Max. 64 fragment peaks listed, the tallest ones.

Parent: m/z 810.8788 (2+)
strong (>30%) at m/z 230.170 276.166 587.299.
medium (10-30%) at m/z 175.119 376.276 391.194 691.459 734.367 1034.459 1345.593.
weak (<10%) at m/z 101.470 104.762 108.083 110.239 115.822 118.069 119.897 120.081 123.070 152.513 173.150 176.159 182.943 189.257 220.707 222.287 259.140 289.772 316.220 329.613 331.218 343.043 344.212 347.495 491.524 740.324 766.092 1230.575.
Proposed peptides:
  [TMT6plex]-NQDFFSFDDTR, 99%
Calculated monoisotopic mass: 1619.7419 Da | Precursor error: +0.7 ppm | Bond coverage: 7 of 10 | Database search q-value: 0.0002
Identified fragments: 120.081 = imm F | 175.119 = y1 | 230.170 = whole tag | 259.140 = y2-NH3 | 276.166 = y2 | 316.220 = a1 | 344.212 = b1 | 391.194 = y3 | 587.299 = b3 | 734.367 = b4 | 740.324 = y6 | 1034.459 = y8 | 1230.575 = b8 | 1345.593 = b9

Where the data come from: The sample material stems from Canis lupus familiaris. Sample details: strain: MDCK-II. Digestion was done with trypsin. The mass spectrometer was Orbitrap Fusion Lumos.